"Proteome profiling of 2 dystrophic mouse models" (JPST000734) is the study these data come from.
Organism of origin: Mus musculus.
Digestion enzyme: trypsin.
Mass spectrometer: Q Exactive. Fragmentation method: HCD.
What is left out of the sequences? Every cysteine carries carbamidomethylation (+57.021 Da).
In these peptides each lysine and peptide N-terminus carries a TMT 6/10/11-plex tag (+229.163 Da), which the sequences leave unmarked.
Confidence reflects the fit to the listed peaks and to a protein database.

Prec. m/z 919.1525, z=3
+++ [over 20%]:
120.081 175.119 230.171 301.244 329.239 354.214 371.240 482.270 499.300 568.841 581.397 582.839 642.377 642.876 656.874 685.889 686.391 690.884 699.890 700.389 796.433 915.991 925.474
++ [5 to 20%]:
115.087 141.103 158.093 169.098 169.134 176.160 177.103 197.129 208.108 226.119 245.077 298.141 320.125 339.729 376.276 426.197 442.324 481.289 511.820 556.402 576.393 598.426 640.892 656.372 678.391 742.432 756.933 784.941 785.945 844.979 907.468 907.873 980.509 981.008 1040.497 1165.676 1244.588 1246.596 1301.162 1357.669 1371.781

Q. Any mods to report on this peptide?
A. Negative.

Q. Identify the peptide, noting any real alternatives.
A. VLRPPGGGSNFSLGFDEPAEQPVR, probability 99%

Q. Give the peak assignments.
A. 230.17 [intact tag]; 796.43 [y7]; 120.08 [imm F]; 700.39 [b12^2 13C]; 175.12 [y1]; 925.47 [y8]; 699.89 [b12^2]; 329.24 [b1]; 581.40 [b3-NH3]; 499.30 [y4]; 582.84 [b10^2]; 371.24 [y3]; 690.88 [b12-H2O^2]; 915.99 [b16^2]; 482.27 [y4-NH3]; 354.21 [y3-NH3]; 301.24 [a1]; 169.10 [int PA]; 784.94 [b14^2]; 656.37 [b11^2]; 1040.50 [y9]; 1244.59 [y11]; 907.47 [y8-H2O]; 141.10 [int PA-CO]; 298.14 [int EPA]; 169.13 [int PV-CO]; 481.29 [y4-H2O]; 442.32 [b2]; 598.43 [b3]; 197.13 [int PV]; 426.20 [int PAEQ]; 339.73 [b4-NH3^2]; 320.13 [int GFD]; 158.09 [y1-NH3]; 226.12 [int QP]; 245.08 [int DE]; 980.51 [b17^2]; 1357.67 [y12]

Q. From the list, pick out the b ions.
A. b1, b2, b3, b10, b11, b12, b14, b16 and b17.

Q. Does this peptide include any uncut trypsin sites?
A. Zero.

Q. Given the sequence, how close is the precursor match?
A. We calculate m/z 919.1503, so the error is +2.3 ppm.

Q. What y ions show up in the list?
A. y1, y3, y4, y7, y8, y9, y11 and y12.